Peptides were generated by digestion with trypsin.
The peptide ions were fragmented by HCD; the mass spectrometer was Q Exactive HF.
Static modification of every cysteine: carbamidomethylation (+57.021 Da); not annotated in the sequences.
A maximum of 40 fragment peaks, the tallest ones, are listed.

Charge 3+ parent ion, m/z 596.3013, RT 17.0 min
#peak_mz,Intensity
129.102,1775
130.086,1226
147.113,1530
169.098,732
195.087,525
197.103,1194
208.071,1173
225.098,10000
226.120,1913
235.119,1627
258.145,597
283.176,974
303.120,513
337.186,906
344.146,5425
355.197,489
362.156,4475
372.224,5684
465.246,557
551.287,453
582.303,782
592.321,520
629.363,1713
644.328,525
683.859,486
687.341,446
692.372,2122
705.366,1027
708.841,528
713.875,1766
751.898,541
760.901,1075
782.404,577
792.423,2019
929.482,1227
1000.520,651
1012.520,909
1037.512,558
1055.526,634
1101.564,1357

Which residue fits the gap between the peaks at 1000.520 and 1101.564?
A residue mass of 101.048, that of threonine (T), matches the observed gap of 101.044.

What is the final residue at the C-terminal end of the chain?
Lysine (K).

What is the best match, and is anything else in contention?
SHHPARTAHYGSLPQK, probability 90%

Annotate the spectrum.
129.102 y1-H2O+, 130.086 y1-NH3+, 147.113 y1+, 169.098 internal PA, 197.103 a2+, 225.098 b2+, 226.120 internal PQ, 235.119 internal HP, 258.145 y2-NH3+, 344.146 b3-H2O+, 355.197 y3-NH3+, 362.156 b3+, 372.224 y3+, 465.246 y8++, 551.287 y10++, 629.363 y6+, 792.423 y7+, 929.482 y8+, 1000.520 y9+, 1101.564 y10+

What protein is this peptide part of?
Myelin basic protein (MBP, P02686), residues 194 to 209.

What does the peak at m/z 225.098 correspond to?
Identity of m/z 225.098: b2+ - the first 2 residues (SH), charge 1+.